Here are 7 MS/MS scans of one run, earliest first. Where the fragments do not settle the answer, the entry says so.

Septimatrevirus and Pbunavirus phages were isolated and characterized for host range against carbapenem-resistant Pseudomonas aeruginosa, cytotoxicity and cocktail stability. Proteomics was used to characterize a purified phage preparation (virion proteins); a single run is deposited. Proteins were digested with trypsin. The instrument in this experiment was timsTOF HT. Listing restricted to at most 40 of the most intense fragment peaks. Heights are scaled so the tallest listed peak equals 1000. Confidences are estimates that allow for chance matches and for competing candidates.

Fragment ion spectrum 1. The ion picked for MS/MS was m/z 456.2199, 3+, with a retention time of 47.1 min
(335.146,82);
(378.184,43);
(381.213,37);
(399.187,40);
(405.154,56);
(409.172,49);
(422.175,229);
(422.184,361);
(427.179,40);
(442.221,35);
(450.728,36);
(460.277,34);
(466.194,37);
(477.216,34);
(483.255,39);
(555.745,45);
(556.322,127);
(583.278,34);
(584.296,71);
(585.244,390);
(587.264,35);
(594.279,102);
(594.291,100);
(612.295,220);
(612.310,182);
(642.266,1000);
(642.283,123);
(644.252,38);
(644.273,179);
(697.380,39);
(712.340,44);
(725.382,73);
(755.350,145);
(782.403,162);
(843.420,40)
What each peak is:
ion	m/z
y2 +C(cam)R	335.146
y3 +S	422.184
y4 +Y	585.244
y5 +G	642.266
y6 +L	755.350
b6	612.295
b7 +L	725.382
b8 +G	782.403
y3-NH3	405.154
b6-H2O	594.291
internal-ED(-h2o)LS	427.179
Possible peptides:
1. GKED(-h2o)LSLGYSC(cam)R, outside chance, 15%
2. GKEDLS(-h2o)LGYSC(cam)R, outside chance, 15%
3. GKE(-h2o)DLSLGYSC(cam)R, outside chance, 10%
These differ only in where the modification sits.

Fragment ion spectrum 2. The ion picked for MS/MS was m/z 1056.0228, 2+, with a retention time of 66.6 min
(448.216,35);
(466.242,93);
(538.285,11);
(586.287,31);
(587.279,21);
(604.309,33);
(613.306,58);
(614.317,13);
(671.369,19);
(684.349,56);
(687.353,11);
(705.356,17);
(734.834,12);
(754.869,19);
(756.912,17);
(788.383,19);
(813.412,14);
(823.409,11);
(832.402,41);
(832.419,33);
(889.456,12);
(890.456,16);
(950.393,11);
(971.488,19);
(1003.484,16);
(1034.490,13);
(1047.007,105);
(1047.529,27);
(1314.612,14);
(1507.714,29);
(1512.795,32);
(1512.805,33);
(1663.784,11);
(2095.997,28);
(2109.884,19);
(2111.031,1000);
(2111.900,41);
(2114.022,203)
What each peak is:
ion	m/z
y3 +YQR	466.242
y4 +F	613.306
y5 +A	684.349
y13	1507.714
y15^2+ +GV	832.419
b4	448.216
b6 +GV	604.309
b7 +T	705.356
b13	1314.612
y15-H2O^2+	823.409
b6-H2O	586.287
b6-NH3	587.279
b7-H2O	687.353
prec-H2O^2+	1047.007
prec	2111.031
Possible peptides:
1. GNYIGVTQANGQQ(-nh3)LAFYQR, outside chance, 20%
2. GNYIGVTQAN(-nh3)GQQLAFYQR, outside chance, 10%
These differ only in where the modification sits.

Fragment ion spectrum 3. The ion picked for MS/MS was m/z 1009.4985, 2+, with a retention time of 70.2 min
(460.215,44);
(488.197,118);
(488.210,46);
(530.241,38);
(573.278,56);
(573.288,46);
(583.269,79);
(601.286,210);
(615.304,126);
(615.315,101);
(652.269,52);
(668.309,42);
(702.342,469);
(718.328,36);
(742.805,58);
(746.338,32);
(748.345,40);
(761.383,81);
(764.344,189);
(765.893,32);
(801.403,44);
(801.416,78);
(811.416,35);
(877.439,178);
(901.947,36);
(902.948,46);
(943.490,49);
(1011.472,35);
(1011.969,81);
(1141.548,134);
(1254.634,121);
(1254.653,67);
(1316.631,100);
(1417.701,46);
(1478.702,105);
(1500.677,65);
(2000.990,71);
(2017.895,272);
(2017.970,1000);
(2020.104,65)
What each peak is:
ion	m/z
y5	615.304
y6 +S	702.342
y7 +V	801.416
y11	1141.548
y12 +I	1254.634
y13 +Y	1417.701
y14^2+ +I	765.893
b5	488.197
b6 +I	601.286
b7 +Y	764.344
b8 +I	877.439
b13	1316.631
b6-H2O	583.269
b7-H2O	746.338
a6	573.288
prec	2017.970
Possible peptides:
1. AATDEIYIN(-nh3)SGVVSPDEVR, outside chance, 35%

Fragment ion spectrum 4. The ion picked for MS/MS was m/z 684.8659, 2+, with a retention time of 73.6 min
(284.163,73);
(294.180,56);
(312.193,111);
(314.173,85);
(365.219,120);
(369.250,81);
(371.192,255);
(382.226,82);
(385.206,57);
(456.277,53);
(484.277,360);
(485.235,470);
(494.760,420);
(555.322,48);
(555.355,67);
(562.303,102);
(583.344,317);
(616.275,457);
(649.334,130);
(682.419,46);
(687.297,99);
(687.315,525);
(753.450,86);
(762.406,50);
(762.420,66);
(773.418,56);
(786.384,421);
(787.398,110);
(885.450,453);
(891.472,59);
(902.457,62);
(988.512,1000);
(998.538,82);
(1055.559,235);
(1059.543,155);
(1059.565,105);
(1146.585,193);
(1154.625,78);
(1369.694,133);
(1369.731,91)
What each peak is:
ion	m/z
y5	485.235
y6 +M	616.275
y7 +A	687.315
y8 +V	786.384
y9 +V	885.450
y10 +L	998.538
y11 +G	1055.559
y12 +V	1154.625
b3 +DVV	314.173
b4 +G	371.192
b5 +L	484.277
b6 +V	583.344
b7 +V	682.419
b8 +A	753.450
internal-VVGL	369.250
Possible peptides:
1. DVVGLVVAMPD(-h2o)GSK, uncertain, 50%
2. DVVGLVVAMPDGS(-h2o)K, uncertain, 40%
These differ only in where the modification sits.

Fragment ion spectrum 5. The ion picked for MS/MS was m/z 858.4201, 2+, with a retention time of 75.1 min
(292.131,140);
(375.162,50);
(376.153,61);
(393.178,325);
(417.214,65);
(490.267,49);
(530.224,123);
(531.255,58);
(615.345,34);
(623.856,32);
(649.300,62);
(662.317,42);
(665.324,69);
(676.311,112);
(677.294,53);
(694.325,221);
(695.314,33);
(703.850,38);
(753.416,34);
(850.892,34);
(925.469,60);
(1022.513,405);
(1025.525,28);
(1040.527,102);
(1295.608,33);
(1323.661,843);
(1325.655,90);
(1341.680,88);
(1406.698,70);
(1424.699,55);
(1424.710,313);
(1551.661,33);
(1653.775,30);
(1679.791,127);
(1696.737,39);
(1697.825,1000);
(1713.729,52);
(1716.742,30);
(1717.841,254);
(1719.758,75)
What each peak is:
ion	m/z
y7	753.416
y9 +GD	925.469
y10 +P	1022.513
y13 +PGF	1323.661
y14 +T	1424.710
b2 +QY	292.131
b3 +T	393.178
b6 +PGF	694.325
y14-H2O	1406.698
y14-H2O^2+	703.850
b3-NH3	376.153
b5-NH3	530.224
b6-H2O	676.311
b6-NH3	677.294
Possible peptides:
1. QYTPGFPGDLIED(-h2o)GPK, outside chance, 25%
2. QYTPGFPGDLIE(-h2o)DGPK, outside chance, 10%
These differ only in where the modification sits.

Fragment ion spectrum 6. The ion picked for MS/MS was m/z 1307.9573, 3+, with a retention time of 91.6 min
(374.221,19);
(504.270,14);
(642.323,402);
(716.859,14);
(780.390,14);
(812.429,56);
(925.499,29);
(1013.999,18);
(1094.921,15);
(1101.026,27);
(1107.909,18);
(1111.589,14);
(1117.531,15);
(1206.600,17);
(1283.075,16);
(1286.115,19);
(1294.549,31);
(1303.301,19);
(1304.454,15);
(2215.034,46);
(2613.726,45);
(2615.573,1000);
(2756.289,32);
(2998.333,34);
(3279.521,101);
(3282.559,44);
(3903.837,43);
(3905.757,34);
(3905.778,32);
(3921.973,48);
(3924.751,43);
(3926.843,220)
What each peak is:
ion	m/z
y6	642.323
y8 +GL	812.429
y14^2+	716.859
y19^2+	1013.999
y21^2+ +SS	1101.026
y24^2+ +C(cam)PI	1286.115
Possible peptides:
1. KIDENGYMTIEGC(cam)PISSYGVFQYSAGQ(deam)LGLPGDPTR, probable, 85%

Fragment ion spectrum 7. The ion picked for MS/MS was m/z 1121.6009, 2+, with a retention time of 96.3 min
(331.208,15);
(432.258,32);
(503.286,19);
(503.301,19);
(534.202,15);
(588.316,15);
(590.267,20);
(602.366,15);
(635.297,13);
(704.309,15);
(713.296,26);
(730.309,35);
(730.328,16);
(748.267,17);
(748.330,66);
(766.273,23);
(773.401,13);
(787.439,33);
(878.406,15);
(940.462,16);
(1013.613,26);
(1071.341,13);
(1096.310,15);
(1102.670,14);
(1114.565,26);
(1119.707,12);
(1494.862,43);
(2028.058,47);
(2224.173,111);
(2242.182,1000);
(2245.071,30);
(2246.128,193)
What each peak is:
ion	m/z
y4	432.258
y5 +A	503.301
y6 +V	602.366
y8 +NA	787.439
y10 +LI	1013.613
y15	1494.862
y20	2028.058
b5	590.267
b7 +GT	748.330
b7-H2O	730.328
b9-H2O	940.462
prec	2242.182
Possible peptides:
1. ITC(cam)TNGTPIDGVLINAVASVGR(me), outside chance, 35%